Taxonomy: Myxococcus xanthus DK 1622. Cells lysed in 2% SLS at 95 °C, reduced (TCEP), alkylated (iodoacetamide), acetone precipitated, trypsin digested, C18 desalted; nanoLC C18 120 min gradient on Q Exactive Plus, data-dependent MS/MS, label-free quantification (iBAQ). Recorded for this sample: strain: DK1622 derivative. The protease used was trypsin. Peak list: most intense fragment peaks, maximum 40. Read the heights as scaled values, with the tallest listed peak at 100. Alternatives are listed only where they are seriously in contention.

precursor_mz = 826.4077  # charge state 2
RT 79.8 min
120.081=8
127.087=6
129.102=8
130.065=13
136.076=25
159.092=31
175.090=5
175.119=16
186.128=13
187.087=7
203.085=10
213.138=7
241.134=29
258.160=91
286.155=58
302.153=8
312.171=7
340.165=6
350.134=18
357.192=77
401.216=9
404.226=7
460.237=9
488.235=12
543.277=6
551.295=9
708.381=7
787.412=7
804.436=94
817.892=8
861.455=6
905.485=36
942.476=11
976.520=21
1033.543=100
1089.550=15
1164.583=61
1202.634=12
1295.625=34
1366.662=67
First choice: WVAMMGATPGVFGTAR
Reliability: very strong
PTMs: none | Elemental formula: C74H114N20O19S2 | Monoisotopic mass: 1650.8011 Da | Precursor error: -0.1 ppm | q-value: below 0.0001 | Species: Myxococcus xanthus | Measured neutral mass: 1650.801 Da | Residues the ladder does not order: W1-V2, P9-V11, G13-A15
Labelled peaks:
120.081=8 [imm(F)]
127.087=6 [?]
129.102=8 [?]
130.065=13 [?]
136.076=25 [?]
159.092=31 [imm(W)]
175.090=5 [int(AM-CO)]
175.119=16 [y1+]
186.128=13 [?]
187.087=7 [?]
203.085=10 [int(AM)]
213.138=7 [?]
241.134=29 [?]
258.160=91 [a2+]
286.155=58 [b2+]
302.153=8 [int(VAM)]
312.171=7 [?]
340.165=6 [?]
350.134=18 [?]
357.192=77 [b3+]
401.216=9 [int(PGVF)]
404.226=7 [y4+]
460.237=9 [a4+]
488.235=12 [b4+]
543.277=6 [?]
551.295=9 [y5+]
708.381=7 [?]
787.412=7 [y8-NH3+]
804.436=94 [y8+]
817.892=8 [p-NH3++]
861.455=6 [?]
905.485=36 [y9+]
942.476=11 [?]
976.520=21 [y10+]
1033.543=100 [y11+]
1089.550=15 [?]
1164.583=61 [y12+]
1202.634=12 [?]
1295.625=34 [y13+]
1366.662=67 [y14+]